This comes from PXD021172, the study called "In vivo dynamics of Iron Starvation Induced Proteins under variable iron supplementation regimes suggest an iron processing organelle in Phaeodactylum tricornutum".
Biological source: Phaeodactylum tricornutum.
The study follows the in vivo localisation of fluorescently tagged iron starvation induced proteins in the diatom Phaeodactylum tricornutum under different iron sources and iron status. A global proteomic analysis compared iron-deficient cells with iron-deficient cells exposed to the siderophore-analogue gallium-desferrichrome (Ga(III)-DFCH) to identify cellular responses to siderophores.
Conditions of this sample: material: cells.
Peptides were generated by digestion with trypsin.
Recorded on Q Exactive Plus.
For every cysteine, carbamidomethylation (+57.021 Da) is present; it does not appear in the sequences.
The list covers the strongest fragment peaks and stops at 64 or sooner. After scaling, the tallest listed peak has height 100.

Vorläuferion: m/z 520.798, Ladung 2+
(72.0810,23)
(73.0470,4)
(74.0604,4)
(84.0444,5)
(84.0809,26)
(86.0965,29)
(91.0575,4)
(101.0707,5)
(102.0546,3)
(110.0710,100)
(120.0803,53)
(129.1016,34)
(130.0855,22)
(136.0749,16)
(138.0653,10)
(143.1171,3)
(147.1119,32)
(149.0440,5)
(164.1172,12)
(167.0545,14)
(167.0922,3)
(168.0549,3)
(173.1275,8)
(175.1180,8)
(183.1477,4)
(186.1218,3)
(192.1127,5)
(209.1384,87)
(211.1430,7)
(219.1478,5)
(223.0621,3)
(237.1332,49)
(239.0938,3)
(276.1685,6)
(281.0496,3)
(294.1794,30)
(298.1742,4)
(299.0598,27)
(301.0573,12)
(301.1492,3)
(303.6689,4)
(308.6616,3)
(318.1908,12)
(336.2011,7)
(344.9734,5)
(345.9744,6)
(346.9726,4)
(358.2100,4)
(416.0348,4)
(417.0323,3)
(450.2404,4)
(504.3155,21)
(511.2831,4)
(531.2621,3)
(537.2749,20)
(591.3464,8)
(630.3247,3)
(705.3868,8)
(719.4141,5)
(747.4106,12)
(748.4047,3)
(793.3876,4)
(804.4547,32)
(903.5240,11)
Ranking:
1. HVVNSPLFK, 0.99
PTMs: none
Molecular formula: C49H77N13O12
Calculated mass: 1039.5815 Da
Matched intensity: 76%
Bond coverage: 7 of 8
Stretches of unproven order: P6-L7
Ions assigned:
147.11: y1
294.18: y2
504.32: y4
591.35: y5
705.39: y6
804.45: y7
903.52: y8
237.13: b2
336.20: b3
450.24: b4
537.27: b5
747.41: b7
129.10: y1-H2O
130.09: y1-NH3
276.17: y2-H2O
318.19: b3-H2O
308.66: b6-H2O++
209.14: a2
719.41: a7
183.15: int. PL-CO
211.14: int. PL
298.17: int. SPL
301.15: int. VNS
358.21: int. PLF
72.08: immonium V
84.08: immonium K-NH3
86.10: immonium L/I
110.07: immonium H
120.08: immonium F